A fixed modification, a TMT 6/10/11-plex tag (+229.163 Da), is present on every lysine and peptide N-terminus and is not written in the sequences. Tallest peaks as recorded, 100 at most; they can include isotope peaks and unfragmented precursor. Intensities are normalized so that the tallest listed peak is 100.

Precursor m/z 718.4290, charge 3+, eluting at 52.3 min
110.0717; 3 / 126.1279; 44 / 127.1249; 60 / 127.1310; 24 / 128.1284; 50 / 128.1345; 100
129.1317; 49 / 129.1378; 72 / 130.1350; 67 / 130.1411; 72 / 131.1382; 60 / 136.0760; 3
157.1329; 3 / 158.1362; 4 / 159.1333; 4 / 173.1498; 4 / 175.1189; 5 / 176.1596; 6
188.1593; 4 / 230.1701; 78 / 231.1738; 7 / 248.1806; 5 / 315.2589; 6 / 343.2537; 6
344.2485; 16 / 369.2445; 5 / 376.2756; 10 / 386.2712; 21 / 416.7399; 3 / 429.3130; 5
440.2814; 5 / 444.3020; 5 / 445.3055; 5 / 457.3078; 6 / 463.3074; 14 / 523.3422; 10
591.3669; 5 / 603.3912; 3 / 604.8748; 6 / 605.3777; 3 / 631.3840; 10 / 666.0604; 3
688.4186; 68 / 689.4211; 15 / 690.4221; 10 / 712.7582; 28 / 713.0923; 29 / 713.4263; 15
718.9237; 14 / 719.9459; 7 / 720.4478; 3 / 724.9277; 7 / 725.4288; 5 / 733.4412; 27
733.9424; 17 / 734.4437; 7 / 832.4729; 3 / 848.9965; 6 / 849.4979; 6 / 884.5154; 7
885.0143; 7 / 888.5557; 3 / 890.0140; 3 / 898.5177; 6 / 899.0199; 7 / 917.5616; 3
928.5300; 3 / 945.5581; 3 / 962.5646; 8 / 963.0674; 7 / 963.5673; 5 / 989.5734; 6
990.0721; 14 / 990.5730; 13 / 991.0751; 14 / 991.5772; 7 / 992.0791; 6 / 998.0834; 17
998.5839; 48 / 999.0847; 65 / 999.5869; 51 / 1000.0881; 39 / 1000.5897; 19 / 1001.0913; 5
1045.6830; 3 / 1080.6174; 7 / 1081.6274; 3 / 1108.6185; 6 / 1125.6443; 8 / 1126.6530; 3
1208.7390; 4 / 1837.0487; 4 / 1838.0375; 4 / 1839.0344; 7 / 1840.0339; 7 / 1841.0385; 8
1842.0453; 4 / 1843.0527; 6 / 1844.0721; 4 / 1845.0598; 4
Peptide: RAPMFIYKPQSK (prob. 0.99)
Mods: only the fixed ones | Molecular formula: C92[13C]12H168N21[15N]3O22S | Calculated monoisotopic mass: 2152.2799 Da | Precursor error: -6.9 ppm | Matched intensity: 67% | Bond coverage: 9 of 11 | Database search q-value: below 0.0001
Peak annotations:
126.13,reporter
127.12,reporter
127.13,reporter
128.13,reporter
128.13,reporter
129.13,reporter
129.14,reporter
130.14,reporter
130.14,reporter
131.14,reporter
136.08,imm. Y
230.17,cleaved tag
231.17,cleaved tag M+1
376.28,y1
386.27,b1
416.74,b5++
429.31,a2
440.28,b2-NH3
457.31,b2
463.31,y2
523.34,y5++
591.37,y3
604.87,y6++
605.38,y6++ M+1
688.42,y4
689.42,y4 M+1
690.42,y4 M+2
712.76,precursor-NH3+++
713.09,precursor-NH3+++ M+1
713.43,precursor-NH3+++ M+2
724.93,b8-NH3++
725.43,b8-NH3++ M+1
733.44,b8++
733.94,b8++ M+1
734.44,b8++ M+2
832.47,b5
849.00,y10++
849.50,y10++ M+1
884.52,y11++
885.01,y11++ M+1
917.56,a6
928.53,b6-NH3
945.56,b6
1045.68,y5
1080.62,a7
1081.63,a7 M+1
1108.62,b7
1208.74,y6

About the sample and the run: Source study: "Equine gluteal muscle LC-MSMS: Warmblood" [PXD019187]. The sample originates from Equus caballus. Sample conditions: strain: Warmblood; material: gluteus medius muscle; mixed groups: myofibrillar myopathy and control horses in one TMT10 set; extract: RIPA buffer protein extract, tryptic peptides. The peptides result from digestion with trypsin. Measurements were performed with Q Exactive HF as the instrument.